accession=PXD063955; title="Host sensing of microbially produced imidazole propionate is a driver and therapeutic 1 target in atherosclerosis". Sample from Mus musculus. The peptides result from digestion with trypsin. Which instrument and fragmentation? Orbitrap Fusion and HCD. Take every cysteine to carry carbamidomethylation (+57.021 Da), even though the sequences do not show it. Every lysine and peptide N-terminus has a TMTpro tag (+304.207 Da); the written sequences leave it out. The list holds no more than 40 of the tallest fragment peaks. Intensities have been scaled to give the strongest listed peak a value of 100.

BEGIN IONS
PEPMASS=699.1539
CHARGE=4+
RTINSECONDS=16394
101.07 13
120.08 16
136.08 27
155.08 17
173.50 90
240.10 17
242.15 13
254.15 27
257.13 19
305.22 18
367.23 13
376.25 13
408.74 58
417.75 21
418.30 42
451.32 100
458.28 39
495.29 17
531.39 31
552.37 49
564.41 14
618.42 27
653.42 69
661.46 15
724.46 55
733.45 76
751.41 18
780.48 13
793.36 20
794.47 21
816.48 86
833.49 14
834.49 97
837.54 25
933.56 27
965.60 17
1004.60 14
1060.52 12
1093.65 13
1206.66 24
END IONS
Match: LLSDTVASDPGVLQQQLATTK (0.99)
Modified residues: only the fixed ones
Calculated mass: 2792.5781 Da
Matched intensity: 70%
Bonds covered: 15 of 20
From protein: Microtubule-actin cross-linking factor 1, isoforms 1/2/3/4 (Macf1, Q9QXZ0)
Order taken from the database: S8-D9, P10-Q14
Ion assignments: 451.32 [y1+]; 552.37 [y2+]; 653.42 [y3+]; 724.46 [y4+]; 837.54 [y5+]; 965.60 [y6+]; 1093.65 [y7+]; 794.47 [y12++]; 418.30 [b1+]; 531.39 [b2+]; 618.42 [b3+]; 733.45 [b4+]; 834.49 [b5+]; 933.56 [b6+]; 1004.60 [b7+]; 1206.66 [b9+]; 816.48 [b5-H2O+]; 155.08 [internal PG]; 242.15 [internal LQ]; 254.15 [internal PGV]; 257.13 [internal QQ]; 367.23 [internal PGVL]; 495.29 [internal PGVLQ]; 101.07 [imm. Q]; 305.22 [cleaved tag]